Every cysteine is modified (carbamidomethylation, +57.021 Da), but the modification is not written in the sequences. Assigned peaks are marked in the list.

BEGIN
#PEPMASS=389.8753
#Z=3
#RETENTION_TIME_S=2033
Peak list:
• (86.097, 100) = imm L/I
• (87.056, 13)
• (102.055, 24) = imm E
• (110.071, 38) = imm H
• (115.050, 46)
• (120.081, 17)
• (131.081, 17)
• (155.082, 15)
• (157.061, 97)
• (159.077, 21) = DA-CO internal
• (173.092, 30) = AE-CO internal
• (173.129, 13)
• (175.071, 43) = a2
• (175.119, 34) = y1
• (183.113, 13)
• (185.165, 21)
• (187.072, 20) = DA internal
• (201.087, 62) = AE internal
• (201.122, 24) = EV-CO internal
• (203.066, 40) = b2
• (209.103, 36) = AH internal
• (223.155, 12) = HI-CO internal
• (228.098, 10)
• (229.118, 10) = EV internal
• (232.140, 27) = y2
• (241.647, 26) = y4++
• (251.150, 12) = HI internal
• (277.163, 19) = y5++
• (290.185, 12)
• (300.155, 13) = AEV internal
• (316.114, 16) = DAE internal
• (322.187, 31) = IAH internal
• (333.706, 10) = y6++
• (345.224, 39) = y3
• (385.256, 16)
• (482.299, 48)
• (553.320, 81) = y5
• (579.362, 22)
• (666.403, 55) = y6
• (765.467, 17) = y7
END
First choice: SDAEVIAHIGR (confidence 99%)
Mods: none | Formula: C49H82N16O17 | Calculated monoisotopic mass: 1166.6044 Da | Error: -0.3 ppm | Explained intensity: 70% | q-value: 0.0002 | Precursor neutral mass: 1166.604 Da | Stretches of unproven order: S1-D2, A3-E4

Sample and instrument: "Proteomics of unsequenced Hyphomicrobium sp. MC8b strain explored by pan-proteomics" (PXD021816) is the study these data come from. Sample origin: Hyphomicrobium sp. MC8b. Experimental condition: strain: MC8b; material: cells; medium: mineral minimal medium; time: exponential phase; genome: PRJEB40967. The protease here was trypsin. Spectra were acquired on Q Exactive HF.